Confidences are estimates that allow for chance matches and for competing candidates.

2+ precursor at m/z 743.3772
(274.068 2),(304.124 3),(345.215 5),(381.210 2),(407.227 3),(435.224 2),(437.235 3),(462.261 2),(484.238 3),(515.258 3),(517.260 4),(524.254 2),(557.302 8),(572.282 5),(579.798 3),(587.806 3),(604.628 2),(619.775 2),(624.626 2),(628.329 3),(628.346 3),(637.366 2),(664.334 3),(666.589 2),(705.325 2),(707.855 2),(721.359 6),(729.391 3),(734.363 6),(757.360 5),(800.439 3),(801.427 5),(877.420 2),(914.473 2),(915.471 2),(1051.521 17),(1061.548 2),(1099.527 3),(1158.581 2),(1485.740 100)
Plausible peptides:
- ASYIHNATAPDLGR (confidence 99%)
Chemical formula: C64H100N20O21
Precursor mass error: +1.8 ppm
Cleavages seen: 8 of 13
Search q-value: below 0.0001
Protein: Elongation factor Ts (tsf, B8GWS2)
Protein's organism: Caulobacter vibrioides
Peptide ends: one end was not made by the enzyme
Order not shown by the fragments: Y3-I4, P10-R14
What each peak is: 304.124 is b3-H2O | 407.227 is a4 | 435.224 is b4 | 517.260 is y10-H2O 2+ | 557.302 is y5 | 572.282 is b5 | 628.346 is y6 | 664.334 is y12 2+ | 707.855 is y13 2+ | 729.391 is y7 | 734.363 is precursor-H2O 2+ | 757.360 is b7 | 800.439 is y8 | 914.473 is y9 | 915.471 is y9 M+1 | 1051.521 is y10 | 1485.740 is precursor

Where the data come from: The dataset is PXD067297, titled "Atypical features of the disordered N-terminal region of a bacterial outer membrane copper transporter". Material from Caulobacter vibrioides NA1000 was analysed. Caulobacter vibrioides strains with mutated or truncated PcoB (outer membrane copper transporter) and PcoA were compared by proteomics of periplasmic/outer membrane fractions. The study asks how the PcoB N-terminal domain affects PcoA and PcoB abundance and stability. Experimental condition: strain: NA1000; medium: PYE. The proteins were cleaved with trypsin. The mass spectrometer was timsTOF Pro.